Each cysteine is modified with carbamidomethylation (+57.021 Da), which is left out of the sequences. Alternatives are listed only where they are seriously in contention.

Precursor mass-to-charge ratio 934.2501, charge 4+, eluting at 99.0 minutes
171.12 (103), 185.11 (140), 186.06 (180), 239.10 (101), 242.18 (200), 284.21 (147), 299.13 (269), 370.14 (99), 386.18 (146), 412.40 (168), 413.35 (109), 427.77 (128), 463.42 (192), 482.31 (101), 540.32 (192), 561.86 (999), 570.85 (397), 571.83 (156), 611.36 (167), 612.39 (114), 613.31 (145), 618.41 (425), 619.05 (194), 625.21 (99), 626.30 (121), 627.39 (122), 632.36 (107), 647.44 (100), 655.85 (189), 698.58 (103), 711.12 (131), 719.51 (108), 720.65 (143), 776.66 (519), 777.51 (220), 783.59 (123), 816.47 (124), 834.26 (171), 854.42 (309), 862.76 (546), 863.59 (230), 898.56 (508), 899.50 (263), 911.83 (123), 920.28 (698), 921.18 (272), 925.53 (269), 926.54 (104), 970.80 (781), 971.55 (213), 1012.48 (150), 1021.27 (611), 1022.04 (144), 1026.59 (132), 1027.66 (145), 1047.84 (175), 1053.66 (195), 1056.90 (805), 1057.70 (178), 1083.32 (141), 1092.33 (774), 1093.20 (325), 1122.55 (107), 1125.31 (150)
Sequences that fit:
* VAIQQAGDAAQSIGQLAATTN[+0.9840]GILAEDVKPTIANLNR, probability 90%
Modifications: deamidation on N21 | Molecular formula: C159H269N47O56 | Monoisotopic mass: 3732.9646 Da | Precursor error: +1.8 ppm | Explained intensity: 51% | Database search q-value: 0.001 | From protein: MCE family protein (N4G62_02730, A0ABU5LM06) | Location: 209-245 | Observed mass: 3732.971 Da
Peak identities:
1056.90	y20 2+
970.80	y18 2+
1092.33	y21 2+
920.28	y17 2+
1021.27	y19 2+
862.76	y16 2+
776.66	b16 2+
898.56	y8
570.85	b12 2+
854.42	b9
925.53	b10
899.50	y8 iso1
1053.66	b11
540.32	b5
834.26	y15 2+
412.40	b4
611.36	b6
284.21	b3
1026.59	y9
1122.55	b12-H2O
926.54	b10 iso1
171.12	b2

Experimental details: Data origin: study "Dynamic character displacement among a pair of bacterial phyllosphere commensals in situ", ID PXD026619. The study's record names Rhizobium sp. Leaf68 and Sphingomonas sp. Leaf257. Protein cleavage by trypsin. The instrument in this experiment was Orbitrap Fusion; ions were fragmented by HCD. Expect fragment mass errors of up to 0.5 m/z.